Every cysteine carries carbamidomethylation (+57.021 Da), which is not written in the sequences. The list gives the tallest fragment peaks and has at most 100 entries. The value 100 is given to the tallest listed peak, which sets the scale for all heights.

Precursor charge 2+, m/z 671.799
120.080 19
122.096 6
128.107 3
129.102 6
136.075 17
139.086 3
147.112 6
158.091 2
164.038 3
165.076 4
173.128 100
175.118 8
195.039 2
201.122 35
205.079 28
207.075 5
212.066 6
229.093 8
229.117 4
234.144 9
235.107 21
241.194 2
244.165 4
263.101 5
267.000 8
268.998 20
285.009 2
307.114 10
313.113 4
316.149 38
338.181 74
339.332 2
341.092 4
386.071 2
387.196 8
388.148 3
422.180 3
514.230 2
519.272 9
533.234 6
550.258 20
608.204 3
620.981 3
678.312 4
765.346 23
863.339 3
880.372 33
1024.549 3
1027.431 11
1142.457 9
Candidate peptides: {"SLDFN(deam)SQPDYR": 0.99}
Mods: deamidation on N5; Monoisotopic mass: 1341.5837 Da; Intensity explained: 71%; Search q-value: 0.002; Precursor neutral mass: 1341.583 Da; Residues whose order the peaks leave open: S1-L2, P8-D9
Marked peaks: 175.118 [y(1)] | 338.181 [y(2)] | 550.258 [y(4)] | 678.312 [y(5)] | 765.346 [y(6)] | 880.372 [y(7)] | 1027.431 [y(8)] | 514.230 [y(8)(2+)] | 1142.457 [y(9)] | 201.122 [b(2)] | 316.149 [b(3)] | 158.091 [y(1)-17] | 533.234 [y(4)-17] | 863.339 [y(7)-17] | 173.128 [a(2)] | 229.117 [internal LD] | 235.107 [internal DF-28] | 263.101 [internal DF] | 120.080 [immonium F] | 136.075 [immonium Y]

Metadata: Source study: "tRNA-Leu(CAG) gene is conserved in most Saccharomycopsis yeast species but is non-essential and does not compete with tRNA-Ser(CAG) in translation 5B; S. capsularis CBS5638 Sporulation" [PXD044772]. Taxonomy: Saccharomycopsis capsularis. The sample: strain: CBS5638; material: cells; treatment: sporulation; time: 24 days; medium: YM agar. Proteins were subjected to digestion with trypsin. Which instrument? Q Exactive. Peaks come from MaxQuant's processed lists, in which most multiply charged fragments are given as 1+.